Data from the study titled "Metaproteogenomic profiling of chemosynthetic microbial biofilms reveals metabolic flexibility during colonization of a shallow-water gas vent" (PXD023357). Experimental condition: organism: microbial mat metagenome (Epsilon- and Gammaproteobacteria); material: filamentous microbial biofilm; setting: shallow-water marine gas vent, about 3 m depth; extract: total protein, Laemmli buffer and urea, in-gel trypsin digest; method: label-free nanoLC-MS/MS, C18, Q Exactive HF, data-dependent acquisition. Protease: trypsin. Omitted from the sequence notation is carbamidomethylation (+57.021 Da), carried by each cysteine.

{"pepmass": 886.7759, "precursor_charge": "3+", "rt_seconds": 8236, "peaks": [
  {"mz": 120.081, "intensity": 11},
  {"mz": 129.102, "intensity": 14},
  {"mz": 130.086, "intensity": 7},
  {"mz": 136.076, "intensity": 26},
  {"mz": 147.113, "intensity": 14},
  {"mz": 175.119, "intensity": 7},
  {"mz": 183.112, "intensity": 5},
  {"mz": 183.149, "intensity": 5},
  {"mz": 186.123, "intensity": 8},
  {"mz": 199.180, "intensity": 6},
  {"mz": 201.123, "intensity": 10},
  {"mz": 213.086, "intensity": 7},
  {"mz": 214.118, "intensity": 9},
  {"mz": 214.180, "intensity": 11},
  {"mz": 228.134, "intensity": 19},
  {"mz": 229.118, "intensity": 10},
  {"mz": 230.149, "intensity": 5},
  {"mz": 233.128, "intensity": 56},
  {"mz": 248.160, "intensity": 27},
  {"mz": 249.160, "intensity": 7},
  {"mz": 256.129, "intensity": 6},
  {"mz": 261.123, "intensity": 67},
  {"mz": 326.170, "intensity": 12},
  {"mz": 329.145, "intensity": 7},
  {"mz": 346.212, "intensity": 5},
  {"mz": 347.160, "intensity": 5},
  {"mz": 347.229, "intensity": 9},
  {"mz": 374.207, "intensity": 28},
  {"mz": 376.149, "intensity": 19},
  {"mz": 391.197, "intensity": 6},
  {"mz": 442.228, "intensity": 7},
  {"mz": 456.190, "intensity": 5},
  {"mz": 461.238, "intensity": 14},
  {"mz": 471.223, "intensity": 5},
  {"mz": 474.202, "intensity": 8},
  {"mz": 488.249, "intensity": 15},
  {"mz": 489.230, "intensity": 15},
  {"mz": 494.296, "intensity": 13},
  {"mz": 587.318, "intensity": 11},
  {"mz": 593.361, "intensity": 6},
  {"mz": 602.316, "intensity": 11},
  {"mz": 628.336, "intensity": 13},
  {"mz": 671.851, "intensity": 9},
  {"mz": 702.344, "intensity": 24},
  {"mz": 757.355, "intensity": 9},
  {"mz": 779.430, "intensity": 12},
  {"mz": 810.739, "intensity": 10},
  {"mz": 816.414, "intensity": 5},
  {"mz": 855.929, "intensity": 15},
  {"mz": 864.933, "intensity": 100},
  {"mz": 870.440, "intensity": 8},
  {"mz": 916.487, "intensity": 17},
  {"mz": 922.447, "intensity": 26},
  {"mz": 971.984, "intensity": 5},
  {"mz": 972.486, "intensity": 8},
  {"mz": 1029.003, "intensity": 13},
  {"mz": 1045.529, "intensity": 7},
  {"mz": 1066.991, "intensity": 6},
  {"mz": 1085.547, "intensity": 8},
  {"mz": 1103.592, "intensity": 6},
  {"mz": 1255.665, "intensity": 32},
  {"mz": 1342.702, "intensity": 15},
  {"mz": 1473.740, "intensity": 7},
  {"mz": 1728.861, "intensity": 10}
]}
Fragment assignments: [(120.081, "F immonium"), (129.102, "y1-H2O"), (130.086, "y1-NH3"), (136.076, "Y immonium"), (147.113, "y1"), (186.123, "internal NV-CO"), (201.123, "a2"), (213.086, "internal DP"), (214.118, "internal NV"), (228.134, "internal IN"), (229.118, "b2"), (230.149, "y2-H2O"), (233.128, "internal PY-CO"), (248.160, "y2"), (256.129, "internal PGT"), (261.123, "internal PY"), (326.170, "b3"), (329.145, "internal NVD"), (346.212, "internal VFV"), (347.229, "y3"), (374.207, "internal PYI"), (376.149, "internal DPY"), (391.197, "internal YIN"), (442.228, "internal INVD"), (461.238, "a4"), (471.223, "b4-H2O"), (474.202, "internal PGTMS"), (488.249, "internal PYIN"), (489.230, "b4"), (494.296, "y4"), (587.318, "internal PYINV"), (593.361, "y5"), (602.316, "b5"), (628.336, "y11++"), (671.851, "y12++"), (702.344, "internal PYINVD"), (779.430, "y7"), (810.739, "y22+++"), (816.414, "y15++"), (855.929, "y16-H2O++"), (864.933, "y16++"), (916.487, "y8"), (922.447, "y17++"), (971.984, "y18++"), (972.486, "y18++ 13C"), (1029.003, "y19++"), (1045.529, "y9"), (1085.547, "y20++"), (1255.665, "y11"), (1342.702, "y12"), (1473.740, "y13"), (1728.861, "y16")]
Match: LDPYINVDPGTMSPLEHGEVFVTK
Confidence in the match: 0.80
Alternative assignments: IDPYINVDPGTMSPLEHGEVFVTK (confidence 0.20)
The I/L forms fit the peaks equally well.
Precursor neutral mass: 2657.306 Da